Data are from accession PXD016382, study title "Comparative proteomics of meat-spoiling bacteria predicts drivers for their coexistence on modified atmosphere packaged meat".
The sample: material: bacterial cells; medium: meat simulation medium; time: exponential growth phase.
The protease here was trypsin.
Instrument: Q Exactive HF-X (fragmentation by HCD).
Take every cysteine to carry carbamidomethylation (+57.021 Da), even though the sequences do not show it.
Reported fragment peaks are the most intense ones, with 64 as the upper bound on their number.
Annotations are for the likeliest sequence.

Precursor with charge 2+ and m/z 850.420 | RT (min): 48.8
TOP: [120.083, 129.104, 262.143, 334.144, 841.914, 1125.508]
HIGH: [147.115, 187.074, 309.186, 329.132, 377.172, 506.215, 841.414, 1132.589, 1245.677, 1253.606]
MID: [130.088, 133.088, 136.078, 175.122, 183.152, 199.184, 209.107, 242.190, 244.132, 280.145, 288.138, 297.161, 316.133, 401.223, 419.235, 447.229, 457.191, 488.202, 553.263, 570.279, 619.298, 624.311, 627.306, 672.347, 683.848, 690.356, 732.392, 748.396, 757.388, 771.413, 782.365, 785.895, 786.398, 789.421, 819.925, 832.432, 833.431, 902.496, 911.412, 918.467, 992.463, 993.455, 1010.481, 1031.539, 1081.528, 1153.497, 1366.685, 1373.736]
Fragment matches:
| m/z | ion |
|---|---|
| 120.083 | imm F |
| 129.104 | y1-H2O |
| 130.088 | y1-NH3 |
| 136.078 | imm Y |
| 147.115 | y1 |
| 187.074 | b2 |
| 242.190 | internal IK |
| 244.132 | y2-H2O |
| 262.143 | y2 |
| 316.133 | b3-H2O |
| 334.144 | b3 |
| 377.172 | y3 |
| 419.235 | a4 |
| 447.229 | b4 |
| 488.202 | y4-H2O |
| 506.215 | y4 |
| 619.298 | y5 |
| 627.306 | y10++ |
| 672.347 | b6-H2O |
| 683.848 | y11++ |
| 690.356 | b6 |
| 757.388 | y12++ |
| 771.413 | b7-H2O |
| 782.365 | y6 |
| 785.895 | y13++ |
| 786.398 | y13++ 13C |
| 789.421 | b7 |
| 841.414 | precursor-H2O++ |
| 841.914 | precursor-H2O++ 13C |
| 911.412 | y7 |
| 918.467 | b8 |
| 992.463 | y8-H2O |
| 993.455 | y8-NH3 |
| 1010.481 | y8 |
| 1081.528 | b9 |
| 1125.508 | y9 |
| 1253.606 | y10 |
| 1366.685 | y11 |
Matches:
  EGFIKDVEYIEDDK | almost certain, 99%
Elemental formula: C76H114N16O28
Theoretical neutral mass: 1698.7988 Da
Observed mass: 1698.825 Da
Stretches of unproven order: none